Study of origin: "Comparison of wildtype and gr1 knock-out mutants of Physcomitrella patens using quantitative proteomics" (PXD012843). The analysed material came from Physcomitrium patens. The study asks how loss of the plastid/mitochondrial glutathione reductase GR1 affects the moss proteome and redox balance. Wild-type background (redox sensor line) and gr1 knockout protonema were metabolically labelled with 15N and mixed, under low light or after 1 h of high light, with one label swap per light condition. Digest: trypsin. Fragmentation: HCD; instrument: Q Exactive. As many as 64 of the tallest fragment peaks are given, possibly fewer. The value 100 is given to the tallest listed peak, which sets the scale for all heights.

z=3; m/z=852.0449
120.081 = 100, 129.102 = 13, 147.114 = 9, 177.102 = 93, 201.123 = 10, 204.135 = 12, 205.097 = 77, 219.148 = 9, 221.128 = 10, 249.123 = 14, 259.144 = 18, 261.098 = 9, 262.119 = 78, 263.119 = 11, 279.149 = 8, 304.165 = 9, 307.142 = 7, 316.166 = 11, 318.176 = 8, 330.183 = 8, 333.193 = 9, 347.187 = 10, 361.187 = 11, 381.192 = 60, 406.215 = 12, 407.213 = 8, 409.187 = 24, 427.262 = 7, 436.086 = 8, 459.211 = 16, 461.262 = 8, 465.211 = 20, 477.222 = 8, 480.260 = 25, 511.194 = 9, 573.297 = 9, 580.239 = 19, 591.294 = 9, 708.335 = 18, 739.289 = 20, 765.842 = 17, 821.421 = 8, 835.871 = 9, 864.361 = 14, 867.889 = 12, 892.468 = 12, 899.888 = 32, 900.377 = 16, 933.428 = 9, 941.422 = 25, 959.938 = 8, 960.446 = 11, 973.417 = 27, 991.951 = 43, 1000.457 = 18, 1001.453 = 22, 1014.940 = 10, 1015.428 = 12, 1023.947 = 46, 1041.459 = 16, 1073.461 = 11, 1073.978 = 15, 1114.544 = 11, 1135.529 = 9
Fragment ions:
y1 147.114
y2 204.135
y3 318.176
y4 465.211
y5 580.239
y6 708.335
y7 821.421
y8 892.468
y10 1135.529
y15++ 864.361
y16++ 899.888
y17++ 973.417
y18++ 1023.947
y19++ 1073.461
b2 205.097
b3 262.119
b4 409.187
y1-H2O 129.102
y16-CH4SO++ 867.889
y17-CH4SO++ 941.422
y18-H2O++ 1014.940
y18-NH3++ 1015.428
b6-H2O 591.294
a2 177.102
a4 381.192
VT internal 201.123
TF-CO internal 221.128
TF internal 249.123
GFV internal 304.165
imm(F) 120.081
Candidate sequences: {"GFGFVTFADENSM[Oxidation]NEAIKDM[Oxidation]NGK": 0.99}
Modified residues: oxidation on M13 and oxidation on M20 | Chemical formula: C109H164N28O39S2 | Calculated mass: 2553.1152 Da | Precursor mass error: -0.9 ppm | Cleavages seen: 16 of 22 | Protein match: Glycine-rich RNA-binding protein (PpGRP2, Q8LPB1) | Taxon: Physcomitrium patens | Measured neutral mass: 2553.113 Da